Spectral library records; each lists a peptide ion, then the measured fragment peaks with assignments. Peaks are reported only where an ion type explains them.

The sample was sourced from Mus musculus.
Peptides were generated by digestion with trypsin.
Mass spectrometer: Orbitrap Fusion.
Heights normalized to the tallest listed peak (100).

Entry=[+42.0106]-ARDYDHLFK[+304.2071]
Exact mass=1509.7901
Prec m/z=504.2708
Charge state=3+
# mz,rel_int,label
110.071,51,Imm-H
114.055,1,b1+
120.081,4,Imm-F
136.076,1,Imm-Y
223.156,2,HL-CO internal
225.099,1,DH-CO internal
251.151,1,HL internal
253.094,1,DH internal
270.157,3,b2+
305.215,3,tag ion
368.158,4,b3-NH3+
385.184,8,b3+
391.666,2,b6-H2O++
400.671,16,b6++
416.158,1,YDH internal
451.321,15,y1+
520.253,3,a4+
548.248,4,b4+
598.390,22,y2+
645.265,3,b5-H2O+
663.275,100,b5+
711.474,3,y3+
772.339,3,a6+
782.324,4,b6-H2O+
783.309,1,b6-NH3+
800.334,17,b6+
885.423,3,a7+
913.418,1,b7+
Match confidence: confident, 99%